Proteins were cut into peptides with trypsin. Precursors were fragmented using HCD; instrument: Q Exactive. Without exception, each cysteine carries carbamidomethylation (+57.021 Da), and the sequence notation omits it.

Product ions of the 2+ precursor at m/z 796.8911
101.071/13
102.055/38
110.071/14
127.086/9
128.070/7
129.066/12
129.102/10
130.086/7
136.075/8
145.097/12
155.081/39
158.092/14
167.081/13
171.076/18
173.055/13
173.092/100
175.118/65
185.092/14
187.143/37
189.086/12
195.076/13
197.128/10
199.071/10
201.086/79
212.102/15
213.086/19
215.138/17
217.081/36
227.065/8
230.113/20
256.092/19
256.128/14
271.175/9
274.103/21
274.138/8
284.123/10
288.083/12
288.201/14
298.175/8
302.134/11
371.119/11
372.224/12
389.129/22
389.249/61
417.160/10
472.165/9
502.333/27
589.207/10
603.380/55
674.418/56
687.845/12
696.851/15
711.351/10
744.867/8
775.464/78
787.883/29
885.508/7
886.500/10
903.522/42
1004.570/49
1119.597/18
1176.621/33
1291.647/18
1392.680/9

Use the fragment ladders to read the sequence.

A precursor at m/z 796.8911 with charge 2+ means a neutral mass of 1591.768 Da.

The y series is read from the C-terminus and starts from water plus a proton (19.018):
y1 175.118: +156.100 = R
y2 288.201: +113.083 = L/I
y3 389.249: +101.048 = T
y4 502.333: +113.084 = L/I
y5 603.380: +101.047 = T
y6 674.418: +71.038 = A
y7 775.464: +101.046 = T
y8 903.522: +128.058 = Q
y9 1004.570: +101.048 = T
y10 1119.597: +115.027 = D
y11 1176.621: +57.024 = G
y12 1291.647: +115.026 = D
y13 1392.680: +101.033 = T
Subtracting the last y ion from MH+: 200.09 = perhaps A + E (order unknown)

b ladder as read from the N-terminus, with a proton (1.007) as the base:
b2 201.086: +200.079 = perhaps A + E (order unknown)
b3 302.134: +101.048 = T
b4 417.160: +115.026 = D
b6 589.207: +172.047 = perhaps D + G (order unknown)

Sequence with mass gaps: (200.079 Da)TDGDTQTATLTLR. L is written for L/I.

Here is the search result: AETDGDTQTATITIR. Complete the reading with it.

The gap of 200.079 is AE, calculated 200.080.
Whole peptide: calculated 1591.769 Da, measured 1591.768.

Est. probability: 99%
Annotated peaks: 101.071 Q immonium; 102.055 E immonium; 158.092 y1-NH3; 173.055 int. DG; 173.092 a2; 175.118 y1; 187.143 int. TI-CO; 189.086 int. TD-CO; 197.128 int. TI-H2O; 199.071 int. TD-H2O; 201.086 b2; 212.102 int. TQ-H2O; 215.138 int. TI; 217.081 int. TD; 230.113 int. TQ; 256.092 int. TDG-H2O; 271.175 y2-NH3; 274.103 int. TDG; 274.138 a3; 284.123 b3-H2O; 288.083 int. DGD; 288.201 y2; 302.134 b3; 372.224 y3-NH3; 389.129 int. TDGD; 389.249 y3; 417.160 b4; 502.333 y4; 589.207 b6; 603.380 y5; 674.418 y6; 687.845 y13-H2O++; 696.851 y13++; 775.464 y7; 787.883 parent-H2O++; 885.508 y8-H2O; 886.500 y8-NH3; 903.522 y8; 1004.570 y9; 1119.597 y10; 1176.621 y11; 1291.647 y12; 1392.680 y13